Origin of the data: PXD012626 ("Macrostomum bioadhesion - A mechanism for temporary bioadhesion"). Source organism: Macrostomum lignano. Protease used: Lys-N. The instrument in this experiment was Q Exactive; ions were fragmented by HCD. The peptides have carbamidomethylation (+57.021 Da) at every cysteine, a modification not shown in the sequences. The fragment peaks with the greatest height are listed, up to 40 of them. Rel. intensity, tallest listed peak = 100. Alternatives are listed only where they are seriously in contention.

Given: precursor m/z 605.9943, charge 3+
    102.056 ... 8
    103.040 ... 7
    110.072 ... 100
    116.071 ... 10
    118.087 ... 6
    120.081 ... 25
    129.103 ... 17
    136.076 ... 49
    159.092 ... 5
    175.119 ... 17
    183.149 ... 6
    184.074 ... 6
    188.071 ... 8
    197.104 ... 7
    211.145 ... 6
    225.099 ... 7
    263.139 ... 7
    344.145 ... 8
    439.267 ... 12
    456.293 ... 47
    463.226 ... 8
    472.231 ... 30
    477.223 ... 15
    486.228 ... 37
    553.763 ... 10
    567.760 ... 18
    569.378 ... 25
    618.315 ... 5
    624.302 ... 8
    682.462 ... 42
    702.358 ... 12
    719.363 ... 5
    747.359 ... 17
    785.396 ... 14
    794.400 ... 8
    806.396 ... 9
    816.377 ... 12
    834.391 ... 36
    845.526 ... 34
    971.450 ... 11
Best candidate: RQWFESHYLLPLAR
Confidence: 99%
Modified residues: none
Mass error: +1.7 ppm
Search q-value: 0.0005
Measured neutral mass: 1814.961 Da
Peptide ends: one end was not made by the enzyme
Interpreted peaks: 110.072 (immonium H), 136.076 (immonium Y), 456.293 (y4+), 682.462 (y6+), 486.228 (b7++), 834.391 (b6+), 845.526 (y7+), 120.081 (immonium F), 569.378 (y5+), 567.760 (b8++), 175.119 (y1+), 747.359 (b5+), 477.223 (b7-H2O++), 439.267 (y4-NH3+), 816.377 (b6-H2O+), 971.450 (b7+), 806.396 (a6+), 624.302 (b9++), 102.056 (immonium E), 197.104 (internal SH-CO), 225.099 (internal SH), 211.145 (internal LP), 183.149 (internal LP-CO), 719.363 (a5+), 618.315 (b4+), 159.092 (immonium W)